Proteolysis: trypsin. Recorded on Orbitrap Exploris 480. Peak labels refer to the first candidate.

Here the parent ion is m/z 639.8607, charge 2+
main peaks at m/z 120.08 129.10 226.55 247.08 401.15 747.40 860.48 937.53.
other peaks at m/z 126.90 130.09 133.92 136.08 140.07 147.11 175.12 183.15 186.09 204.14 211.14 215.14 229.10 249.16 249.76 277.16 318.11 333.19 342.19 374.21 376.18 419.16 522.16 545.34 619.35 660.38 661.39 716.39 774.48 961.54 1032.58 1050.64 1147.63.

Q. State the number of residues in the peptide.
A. 12 residues.

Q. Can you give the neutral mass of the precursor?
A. The m/z less the proton mass (1.00728), all multiplied by 2, is 1277.707 Da.

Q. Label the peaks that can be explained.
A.
| m/z | ion |
|---|---|
| 147.11 | y(1) |
| 204.14 | y(2) |
| 661.39 | y(7) |
| 774.48 | y(8) |
| 937.53 | y(9) |
| 229.10 | b(2) |
| 342.19 | b(3) |
| 129.10 | y(1)-H2O |
| 130.09 | y(1)-NH3 |
| 374.21 | PIY internal |
| 136.08 | Imm-Y |

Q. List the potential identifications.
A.
1. MPIYITATALGK: 99%
Further peaks fit a co-eluting peptide: MDATISDLVTGR, 2+, precursor 639.82. Ions: y(1) 175.12, b(2) 247.08, b(3) 318.11, y(3) 333.19, b(4) 419.16, y(5) 545.34, y(7) 747.40, y(8) 860.48, y(9) 961.54, y(10) 1032.58